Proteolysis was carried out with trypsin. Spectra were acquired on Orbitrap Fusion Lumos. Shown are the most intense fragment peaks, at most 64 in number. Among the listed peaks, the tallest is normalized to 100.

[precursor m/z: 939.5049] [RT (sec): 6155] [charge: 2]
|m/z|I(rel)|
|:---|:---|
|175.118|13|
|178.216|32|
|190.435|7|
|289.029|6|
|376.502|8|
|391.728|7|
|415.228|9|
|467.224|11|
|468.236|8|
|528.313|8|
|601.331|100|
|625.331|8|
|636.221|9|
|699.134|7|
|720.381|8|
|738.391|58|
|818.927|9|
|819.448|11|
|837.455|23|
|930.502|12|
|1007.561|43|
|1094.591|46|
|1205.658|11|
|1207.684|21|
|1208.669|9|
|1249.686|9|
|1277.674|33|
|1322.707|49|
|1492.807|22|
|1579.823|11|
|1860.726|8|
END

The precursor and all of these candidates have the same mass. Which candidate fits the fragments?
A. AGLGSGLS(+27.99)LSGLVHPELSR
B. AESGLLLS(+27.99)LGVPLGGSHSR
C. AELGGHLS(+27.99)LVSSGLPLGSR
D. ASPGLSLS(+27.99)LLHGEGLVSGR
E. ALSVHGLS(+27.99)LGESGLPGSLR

Best fit: A
Matched b and y ions by option: 12 for A, 1 for B, 1 for C, 1 for D and 1 for E.

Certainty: 90%
Identified fragments: y1 175.118, y5 601.331, y6-H2O 720.381, y6 738.391, y16²⁺ 818.927, y7-H2O 819.448, y7 837.455, p-H2O²⁺ 930.502, y9 1007.561, y10 1094.591, y11 1207.684, a14 1249.686, b14 1277.674, y12 1322.707, y14 1492.807, y15 1579.823